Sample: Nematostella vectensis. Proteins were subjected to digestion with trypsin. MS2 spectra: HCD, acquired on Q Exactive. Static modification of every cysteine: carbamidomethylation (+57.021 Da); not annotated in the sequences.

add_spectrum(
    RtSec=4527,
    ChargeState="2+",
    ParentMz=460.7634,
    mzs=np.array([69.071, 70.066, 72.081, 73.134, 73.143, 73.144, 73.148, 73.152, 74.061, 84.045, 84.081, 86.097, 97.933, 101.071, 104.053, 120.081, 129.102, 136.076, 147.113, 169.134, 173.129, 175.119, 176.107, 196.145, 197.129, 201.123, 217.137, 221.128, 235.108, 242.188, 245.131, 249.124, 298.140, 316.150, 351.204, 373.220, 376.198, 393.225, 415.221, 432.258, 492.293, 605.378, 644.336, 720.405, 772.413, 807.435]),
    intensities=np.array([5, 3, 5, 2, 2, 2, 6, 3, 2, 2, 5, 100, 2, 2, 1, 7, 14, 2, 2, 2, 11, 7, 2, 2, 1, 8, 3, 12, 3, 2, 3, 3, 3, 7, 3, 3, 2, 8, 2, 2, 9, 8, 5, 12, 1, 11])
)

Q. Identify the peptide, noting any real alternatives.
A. ISDLVFAR
Conf.: 99%

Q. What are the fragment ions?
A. 175.119 y1; 393.225 y3; 492.293 y4; 605.378 y5; 720.405 y6; 807.435 y7; 201.123 b2; 316.150 b3; 376.198 y3-NH3; 298.140 b3-H2O; 173.129 a2; 415.221 internal SDLV; 72.081 V immonium; 86.097 L/I immonium; 120.081 F immonium

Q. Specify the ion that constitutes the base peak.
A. You are looking at L/I immonium at m/z 86.097, which corresponds to the immonium ion of leucine or isoleucine.

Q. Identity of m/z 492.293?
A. That peak, m/z 492.293, is y4: the last 4 residues (VFAR), charge 1+.

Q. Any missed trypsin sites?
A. None present.